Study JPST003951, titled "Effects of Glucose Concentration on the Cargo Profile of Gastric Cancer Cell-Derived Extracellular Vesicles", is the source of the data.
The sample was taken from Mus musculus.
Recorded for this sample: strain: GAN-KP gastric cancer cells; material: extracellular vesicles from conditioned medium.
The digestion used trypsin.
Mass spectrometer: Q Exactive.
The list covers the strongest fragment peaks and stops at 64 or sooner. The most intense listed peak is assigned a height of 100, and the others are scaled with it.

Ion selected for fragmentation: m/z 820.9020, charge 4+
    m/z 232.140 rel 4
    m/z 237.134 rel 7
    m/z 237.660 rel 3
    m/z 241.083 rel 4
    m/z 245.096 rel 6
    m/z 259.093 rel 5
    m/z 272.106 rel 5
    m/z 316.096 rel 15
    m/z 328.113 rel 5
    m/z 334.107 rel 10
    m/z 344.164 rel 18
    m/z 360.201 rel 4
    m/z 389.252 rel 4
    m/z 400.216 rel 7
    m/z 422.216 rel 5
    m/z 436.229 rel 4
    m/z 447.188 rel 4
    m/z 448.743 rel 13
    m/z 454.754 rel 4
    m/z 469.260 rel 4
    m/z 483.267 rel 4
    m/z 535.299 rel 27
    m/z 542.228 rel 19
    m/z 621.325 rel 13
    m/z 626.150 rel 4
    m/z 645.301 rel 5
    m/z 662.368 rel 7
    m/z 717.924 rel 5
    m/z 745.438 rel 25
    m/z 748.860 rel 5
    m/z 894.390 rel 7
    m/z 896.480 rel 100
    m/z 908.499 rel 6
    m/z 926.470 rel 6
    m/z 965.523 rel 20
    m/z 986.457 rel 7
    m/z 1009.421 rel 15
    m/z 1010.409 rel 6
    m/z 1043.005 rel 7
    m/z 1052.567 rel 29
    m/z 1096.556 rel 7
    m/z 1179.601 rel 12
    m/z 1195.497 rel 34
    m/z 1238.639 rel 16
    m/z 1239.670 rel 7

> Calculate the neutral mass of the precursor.
The neutral mass is 3279.579 Da, from (m/z − 1.00728) × 4.

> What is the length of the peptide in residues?
The peptide is 28 residues long.

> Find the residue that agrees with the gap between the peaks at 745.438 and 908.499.
Difference 163.061, in line with tyrosine (Y) (residue mass 163.063).

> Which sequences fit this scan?
VHGQLPLYGMTIEESEEEWGVPHC(+57.02)LTLR
Confidence: confident

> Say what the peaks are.
237.134 b2, 241.083 int EE-H2O, 259.093 int EE, 389.252 y3, 400.216 y6++, 422.216 b4, 436.229 int HGQL, 448.743 y7++, 454.754 b8++, 483.267 b9++, 535.299 b5, 662.368 y5, 745.438 b7, 896.480 y7, 908.499 b8, 965.523 b9, 1052.567 y9, 1096.556 b10, 1179.601 b11-H2O, 1238.639 y10

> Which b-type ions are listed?
b2, b4, b5, b7, b8, b9 and b10.